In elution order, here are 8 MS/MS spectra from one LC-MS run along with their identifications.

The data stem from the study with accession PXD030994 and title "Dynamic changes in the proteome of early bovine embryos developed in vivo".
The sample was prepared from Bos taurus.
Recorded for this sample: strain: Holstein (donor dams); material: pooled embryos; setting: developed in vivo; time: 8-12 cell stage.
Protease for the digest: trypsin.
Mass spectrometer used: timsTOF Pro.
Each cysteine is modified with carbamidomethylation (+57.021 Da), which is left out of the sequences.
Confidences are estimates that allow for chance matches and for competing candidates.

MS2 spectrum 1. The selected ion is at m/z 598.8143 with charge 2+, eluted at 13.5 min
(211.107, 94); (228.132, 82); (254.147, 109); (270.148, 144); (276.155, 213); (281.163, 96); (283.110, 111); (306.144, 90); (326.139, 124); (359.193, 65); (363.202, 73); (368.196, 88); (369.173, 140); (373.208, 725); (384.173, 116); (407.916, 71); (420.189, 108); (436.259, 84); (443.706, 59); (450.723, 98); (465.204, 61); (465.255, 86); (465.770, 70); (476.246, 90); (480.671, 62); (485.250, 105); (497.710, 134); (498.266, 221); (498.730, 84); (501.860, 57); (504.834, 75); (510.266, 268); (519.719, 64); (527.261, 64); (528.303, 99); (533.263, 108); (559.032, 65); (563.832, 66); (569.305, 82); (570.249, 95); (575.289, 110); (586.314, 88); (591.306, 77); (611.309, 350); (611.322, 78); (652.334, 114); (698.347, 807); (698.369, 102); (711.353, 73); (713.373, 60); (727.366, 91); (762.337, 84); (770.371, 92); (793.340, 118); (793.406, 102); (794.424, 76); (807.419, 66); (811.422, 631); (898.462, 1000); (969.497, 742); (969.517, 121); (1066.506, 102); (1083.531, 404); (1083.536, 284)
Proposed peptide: LNASLSTHPEK (99%)
Chemical formula: C51H85N15O18
Matched intensity: 60%
Bonds covered: 9 of 10
Stretches of unproven order: E10-K11
Fragment annotation: 898.462 -> y8; 698.347 -> y6; 969.497 -> y9; 373.208 -> y3; 811.422 -> y7; 611.309 -> y5; 1083.536 -> y10; 510.266 -> y4; 276.155 -> y2; 369.173 -> b4-NH3; 533.263 -> y10-H2O^2; 485.250 -> y9^2; 793.406 -> y7-H2O; 1066.506 -> y10-NH3; 281.163 -> b3-H2O; 211.107 -> b2-NH3; 476.246 -> y9-H2O^2; 368.196 -> b4-H2O; 586.314 -> b6; 228.132 -> b2; 359.193 -> internal ASLS; 465.204 -> internal THPE

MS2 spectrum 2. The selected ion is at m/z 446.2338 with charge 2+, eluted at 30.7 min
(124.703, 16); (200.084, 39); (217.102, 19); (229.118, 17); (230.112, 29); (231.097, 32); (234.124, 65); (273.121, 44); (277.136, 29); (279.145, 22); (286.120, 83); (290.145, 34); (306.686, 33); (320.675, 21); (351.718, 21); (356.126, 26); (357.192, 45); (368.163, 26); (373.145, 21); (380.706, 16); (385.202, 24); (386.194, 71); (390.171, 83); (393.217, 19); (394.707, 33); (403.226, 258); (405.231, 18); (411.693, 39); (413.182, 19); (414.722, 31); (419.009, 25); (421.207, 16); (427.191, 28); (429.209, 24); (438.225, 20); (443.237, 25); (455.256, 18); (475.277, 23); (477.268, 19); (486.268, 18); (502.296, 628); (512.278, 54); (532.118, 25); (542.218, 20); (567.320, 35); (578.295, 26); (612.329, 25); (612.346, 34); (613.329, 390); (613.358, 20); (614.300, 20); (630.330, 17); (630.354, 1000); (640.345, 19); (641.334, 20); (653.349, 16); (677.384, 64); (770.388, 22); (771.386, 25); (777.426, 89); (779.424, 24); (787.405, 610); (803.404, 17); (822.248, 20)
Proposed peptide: NFQVLDR (99%)
Chemical formula: C39H62N12O12
Matched intensity: 57%
Bonds covered: 5 of 6
Stretches of unproven order: D6-R7
Fragment annotation: 630.354 -> y5; 502.296 -> y4; 613.329 -> y5-NH3; 403.226 -> y3; 777.426 -> y6; 390.171 -> b3; 234.124 -> a2; 273.121 -> y2-NH3; 290.145 -> y2; 612.346 -> y5-H2O; 373.145 -> b3-NH3; 229.118 -> internal LD; 380.706 -> y6-NH3^2

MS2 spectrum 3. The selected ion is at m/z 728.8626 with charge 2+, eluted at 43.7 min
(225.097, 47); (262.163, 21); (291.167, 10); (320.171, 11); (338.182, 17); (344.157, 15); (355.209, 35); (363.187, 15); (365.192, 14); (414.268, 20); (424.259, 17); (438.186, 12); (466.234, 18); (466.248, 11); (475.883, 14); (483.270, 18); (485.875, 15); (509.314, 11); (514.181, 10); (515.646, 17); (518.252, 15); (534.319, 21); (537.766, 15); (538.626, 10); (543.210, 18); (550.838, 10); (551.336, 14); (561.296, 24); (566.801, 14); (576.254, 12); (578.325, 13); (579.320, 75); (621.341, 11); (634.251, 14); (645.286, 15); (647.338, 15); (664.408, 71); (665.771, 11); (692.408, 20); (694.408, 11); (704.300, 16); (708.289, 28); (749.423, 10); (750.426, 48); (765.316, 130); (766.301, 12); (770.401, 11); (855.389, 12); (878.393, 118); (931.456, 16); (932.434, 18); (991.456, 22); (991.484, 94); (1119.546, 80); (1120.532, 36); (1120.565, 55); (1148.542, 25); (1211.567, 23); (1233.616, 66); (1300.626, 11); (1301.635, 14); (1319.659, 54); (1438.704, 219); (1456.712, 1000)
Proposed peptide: HSIQLLGMSEDAR (99%)
Chemical formula: C60H101N19O21S
Matched intensity: 63%
Bonds covered: 8 of 12
Stretches of unproven order: M8-D11, A12-R13
Fragment annotation: 1456.712 -> precursor; 765.316 -> y7; 878.393 -> y8; 991.484 -> y9; 1119.546 -> y10; 579.320 -> b5; 664.408 -> a6; 1319.659 -> y12; 225.097 -> b2; 708.289 -> y6; 1211.567 -> b11; 692.408 -> b6; 466.234 -> b4; 338.182 -> b3; 344.157 -> y3-NH3; 1301.635 -> y12-H2O; 320.171 -> b3-H2O; 749.423 -> b7

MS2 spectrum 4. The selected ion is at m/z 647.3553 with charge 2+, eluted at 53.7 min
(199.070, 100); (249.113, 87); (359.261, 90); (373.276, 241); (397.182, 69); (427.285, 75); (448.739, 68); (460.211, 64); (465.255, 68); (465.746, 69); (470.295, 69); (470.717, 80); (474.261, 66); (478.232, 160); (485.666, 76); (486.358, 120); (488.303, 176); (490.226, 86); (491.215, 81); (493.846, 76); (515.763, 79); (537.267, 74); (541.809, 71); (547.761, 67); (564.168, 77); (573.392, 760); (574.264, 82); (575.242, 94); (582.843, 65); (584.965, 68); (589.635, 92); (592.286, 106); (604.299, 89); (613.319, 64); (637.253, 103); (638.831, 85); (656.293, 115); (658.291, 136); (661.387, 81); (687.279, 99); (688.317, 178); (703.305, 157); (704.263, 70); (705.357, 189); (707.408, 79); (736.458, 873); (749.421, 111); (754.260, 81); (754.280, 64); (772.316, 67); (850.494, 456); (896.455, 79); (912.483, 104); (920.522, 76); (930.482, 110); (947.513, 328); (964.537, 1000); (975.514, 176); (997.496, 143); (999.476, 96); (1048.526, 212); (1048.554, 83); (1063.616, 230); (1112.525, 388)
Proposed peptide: ETVNNYSLILK (99%)
Chemical formula: C58H96N14O19
Matched intensity: 46%
Bonds covered: 8 of 10
Stretches of unproven order: I9-K11
Fragment annotation: 964.537 -> y8; 736.458 -> y6; 573.392 -> y5; 850.494 -> y7; 947.513 -> y8-NH3; 373.276 -> y3; 1063.616 -> y9; 703.305 -> b6-H2O; 486.358 -> y4; 638.831 -> precursor-NH3^2; 427.285 -> internal SLIL; 474.261 -> y8-NH3^2; 582.843 -> y10^2

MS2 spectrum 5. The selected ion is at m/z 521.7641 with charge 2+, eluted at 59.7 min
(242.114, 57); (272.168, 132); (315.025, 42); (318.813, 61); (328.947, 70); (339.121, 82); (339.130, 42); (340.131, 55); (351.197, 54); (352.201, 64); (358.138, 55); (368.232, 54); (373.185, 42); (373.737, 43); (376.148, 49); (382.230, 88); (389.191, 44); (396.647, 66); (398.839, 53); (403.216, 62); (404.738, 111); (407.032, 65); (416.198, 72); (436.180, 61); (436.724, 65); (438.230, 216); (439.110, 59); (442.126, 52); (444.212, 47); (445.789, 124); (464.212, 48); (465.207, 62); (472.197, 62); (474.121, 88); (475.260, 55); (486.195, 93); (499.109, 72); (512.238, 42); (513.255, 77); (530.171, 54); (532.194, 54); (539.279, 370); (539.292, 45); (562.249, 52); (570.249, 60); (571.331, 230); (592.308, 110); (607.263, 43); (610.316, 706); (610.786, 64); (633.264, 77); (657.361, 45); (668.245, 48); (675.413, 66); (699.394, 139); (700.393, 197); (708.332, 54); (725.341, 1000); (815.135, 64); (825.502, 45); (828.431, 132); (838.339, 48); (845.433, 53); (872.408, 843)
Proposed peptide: GLFDATSFGK (99%)
Chemical formula: C48H71N11O15
Matched intensity: 45%
Bonds covered: 6 of 9
Stretches of unproven order: G1-L2, F8-K10
Fragment annotation: 725.341 -> y7; 872.408 -> y8; 610.316 -> y6; 539.279 -> y5; 438.230 -> y4; 592.308 -> y6-H2O; 351.197 -> y3

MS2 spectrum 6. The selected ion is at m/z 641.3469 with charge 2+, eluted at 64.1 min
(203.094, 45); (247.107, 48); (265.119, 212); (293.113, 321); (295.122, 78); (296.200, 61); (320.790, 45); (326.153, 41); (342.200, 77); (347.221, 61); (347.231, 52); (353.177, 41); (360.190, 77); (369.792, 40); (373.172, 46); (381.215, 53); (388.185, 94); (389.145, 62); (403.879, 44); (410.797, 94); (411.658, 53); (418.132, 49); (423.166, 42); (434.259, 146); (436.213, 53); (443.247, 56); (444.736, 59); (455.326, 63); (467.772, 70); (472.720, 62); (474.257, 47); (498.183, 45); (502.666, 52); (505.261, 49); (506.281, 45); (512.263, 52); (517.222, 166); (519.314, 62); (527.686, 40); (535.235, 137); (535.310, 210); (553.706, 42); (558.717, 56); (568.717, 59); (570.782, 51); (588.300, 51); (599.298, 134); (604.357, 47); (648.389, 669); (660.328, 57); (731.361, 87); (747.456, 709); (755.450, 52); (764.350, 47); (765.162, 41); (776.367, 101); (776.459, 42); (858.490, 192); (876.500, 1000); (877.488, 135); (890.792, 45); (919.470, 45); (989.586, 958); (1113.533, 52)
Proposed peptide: EYIEVITSSIK (99%)
Chemical formula: C58H96N12O20
Matched intensity: 65%
Bonds covered: 7 of 10
Stretches of unproven order: E1-Y2, S9-K11
Fragment annotation: 876.500 -> y8; 989.586 -> y9; 747.456 -> y7; 648.389 -> y6; 293.113 -> b2; 265.119 -> a2; 535.310 -> y5; 858.490 -> y8-H2O; 517.222 -> b4-H2O; 434.259 -> y4; 535.235 -> b4; 388.185 -> b3-H2O; 342.200 -> internal IEV; 443.247 -> internal EVIT; 347.231 -> y3; 505.261 -> internal YIEV

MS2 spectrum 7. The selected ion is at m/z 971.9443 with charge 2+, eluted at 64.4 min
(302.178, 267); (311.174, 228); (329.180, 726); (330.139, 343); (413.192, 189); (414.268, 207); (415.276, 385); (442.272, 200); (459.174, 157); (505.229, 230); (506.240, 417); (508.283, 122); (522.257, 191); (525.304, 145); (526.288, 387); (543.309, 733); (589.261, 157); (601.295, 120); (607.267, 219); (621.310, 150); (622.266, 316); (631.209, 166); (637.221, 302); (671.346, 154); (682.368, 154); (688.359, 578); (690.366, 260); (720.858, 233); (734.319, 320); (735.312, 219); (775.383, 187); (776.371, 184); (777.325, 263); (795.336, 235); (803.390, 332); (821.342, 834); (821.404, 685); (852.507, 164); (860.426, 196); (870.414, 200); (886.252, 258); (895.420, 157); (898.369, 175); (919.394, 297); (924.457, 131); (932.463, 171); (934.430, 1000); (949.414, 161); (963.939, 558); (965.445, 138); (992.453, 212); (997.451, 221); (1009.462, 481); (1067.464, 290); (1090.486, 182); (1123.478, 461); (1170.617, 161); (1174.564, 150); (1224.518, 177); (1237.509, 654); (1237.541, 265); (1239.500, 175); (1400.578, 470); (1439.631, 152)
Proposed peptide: TLNLTYDGMLSNDGGM[+15.9949]PK (90%)
Chemical formula: C81H131N21O30S2
Matched intensity: 45%
Bonds covered: 8 of 17
Stretches of unproven order: T1-N3, G8-M9, N12-K18
Fragment annotation: 934.430 -> y9; 821.342 -> y8; 543.309 -> b5; 329.180 -> b3; 821.404 -> b7; 1237.509 -> y12; 688.359 -> b6-H2O; 1009.462 -> b9; 1400.578 -> y13; 526.288 -> b5-NH3; 803.390 -> b7-H2O; 734.319 -> y7; 311.174 -> b3-H2O; 992.453 -> b9-NH3; 414.268 -> a4; 442.272 -> b4; 860.426 -> b8-H2O; 525.304 -> b5-H2O

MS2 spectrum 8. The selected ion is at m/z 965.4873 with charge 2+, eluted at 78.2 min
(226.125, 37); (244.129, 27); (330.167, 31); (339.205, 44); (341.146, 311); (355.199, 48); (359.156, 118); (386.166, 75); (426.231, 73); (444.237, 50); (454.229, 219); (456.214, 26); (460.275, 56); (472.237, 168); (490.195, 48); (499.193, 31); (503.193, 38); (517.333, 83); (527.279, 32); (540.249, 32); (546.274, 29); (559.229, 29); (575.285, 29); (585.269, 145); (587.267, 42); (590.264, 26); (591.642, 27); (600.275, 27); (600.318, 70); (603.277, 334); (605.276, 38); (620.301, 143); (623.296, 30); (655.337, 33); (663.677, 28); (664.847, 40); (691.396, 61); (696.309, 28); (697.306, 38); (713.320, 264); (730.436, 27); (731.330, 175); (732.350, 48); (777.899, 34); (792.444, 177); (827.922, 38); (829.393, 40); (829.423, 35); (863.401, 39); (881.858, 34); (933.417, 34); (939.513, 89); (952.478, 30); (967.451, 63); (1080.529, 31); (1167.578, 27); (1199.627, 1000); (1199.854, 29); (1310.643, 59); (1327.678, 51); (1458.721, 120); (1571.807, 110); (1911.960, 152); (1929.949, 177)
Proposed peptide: DAATIMQPYFTSSGLVTK (90%)
Chemical formula: C86H136N20O28S
Matched intensity: 69%
Bonds covered: 8 of 17
Stretches of unproven order: D1-T4, P8-Y9, G14-K18
Fragment annotation: 1199.627 -> y11; 603.277 -> b6; 341.146 -> b4-H2O; 713.320 -> b7-H2O; 454.229 -> b5-H2O; 1929.949 -> precursor; 792.444 -> y8; 731.330 -> b7; 472.237 -> b5; 585.269 -> b6-H2O; 1458.721 -> y13; 359.156 -> b4; 1571.807 -> y14; 939.513 -> y9; 517.333 -> y5; 600.318 -> y11^2; 691.396 -> y7; 1310.643 -> y12-NH3; 1327.678 -> y12; 827.922 -> y15-H2O^2; 777.899 -> y14-NH3^2; 655.337 -> y12-H2O^2; 575.285 -> a6; 244.129 -> internal AAT